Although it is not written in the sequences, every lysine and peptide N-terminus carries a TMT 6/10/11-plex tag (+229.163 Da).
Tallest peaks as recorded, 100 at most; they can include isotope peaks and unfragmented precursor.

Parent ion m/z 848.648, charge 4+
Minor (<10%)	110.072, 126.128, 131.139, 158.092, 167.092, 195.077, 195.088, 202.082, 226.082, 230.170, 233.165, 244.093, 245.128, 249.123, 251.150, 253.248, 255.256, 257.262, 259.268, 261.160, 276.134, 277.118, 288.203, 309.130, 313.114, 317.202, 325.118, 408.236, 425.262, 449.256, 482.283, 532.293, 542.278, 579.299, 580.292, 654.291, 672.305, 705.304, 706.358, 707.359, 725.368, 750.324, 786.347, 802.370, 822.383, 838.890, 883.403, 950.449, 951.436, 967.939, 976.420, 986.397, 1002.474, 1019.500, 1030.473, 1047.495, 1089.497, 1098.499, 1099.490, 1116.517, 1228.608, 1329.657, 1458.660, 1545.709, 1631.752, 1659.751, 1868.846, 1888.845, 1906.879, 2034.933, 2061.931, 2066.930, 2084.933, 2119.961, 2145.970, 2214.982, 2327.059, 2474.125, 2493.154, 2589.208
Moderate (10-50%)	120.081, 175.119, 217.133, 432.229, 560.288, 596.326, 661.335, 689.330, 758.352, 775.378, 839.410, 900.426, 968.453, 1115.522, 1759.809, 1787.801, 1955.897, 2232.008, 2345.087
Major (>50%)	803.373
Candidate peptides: {"SDQENPFIFESNQFQTLFENENGHIR, carrying a sodium ion in place of a proton (+21.982 Da) at an undetermined site": "fairly high"}
Protein: Cupin type-1 domain-containing protein (KIW84_056028, A0A9D4X1R0) | Organism: Pisum sativum
Matched peaks: Imm-H at 110.072, Imm-F at 120.081, reporter at 126.128, reporter at 131.139, y1-NH3+ at 158.092, internal-GH-CO at 167.092, y1+ at 175.119, internal-GH at 195.088, internal-SN at 202.082, internal-PF-CO at 217.133, whole tag at 230.170, internal-FI-CO at 233.165, internal-DQ at 244.093, internal-PF at 245.128, internal-FE-CO at 249.123, internal-HI at 251.150, internal-FI at 261.160, internal-QF at 276.134, internal-FE at 277.118, y2+ at 288.203, internal-NGH at 309.130, b1+ at 317.202, y3-NH3+ at 408.236, y3+ at 425.262, b2+ at 432.229, y4+ at 482.283, a3+ at 532.293, b3-H2O+ at 542.278, b3+ at 560.288, y5-NH3+ at 579.299, y5+ at 596.326, a4+ at 661.335, b4-NH3+ at 672.305, b4+ at 689.330, y6-H2O+ at 707.359, y6+ at 725.368, a5+ at 775.378, b5-NH3+ at 786.347, b5+ at 803.373, y7-NH3+ at 822.383, y7+ at 839.410, b6-NH3+ at 883.403, b6+ at 900.426, y8-H2O+ at 950.449, y8-NH3+ at 951.436, y8+ at 968.453, a7+ at 1019.500, b7-NH3+ at 1030.473, b7+ at 1047.495, y9-NH3+ at 1098.499, y9+ at 1115.522, y9+ 13C at 1116.517, y10+ at 1228.608, y11+ at 1329.657, b10+ at 1458.660, b11+ at 1545.709, a12+ at 1631.752, b12+ at 1659.751, a13+ at 1759.809, b13+ at 1787.801, y17-H2O+ at 2066.930, y17+ at 2084.933, b16-H2O+ at 2145.970, y18-NH3+ at 2214.982, y18+ at 2232.008, y19+ at 2345.087, y21+ at 2589.208

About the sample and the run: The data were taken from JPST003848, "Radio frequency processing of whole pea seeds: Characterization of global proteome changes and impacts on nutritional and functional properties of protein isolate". This one is from Lathyrus oleraceus subsp. oleraceus. Digested with trypsin. These spectra were measured on Q Exactive.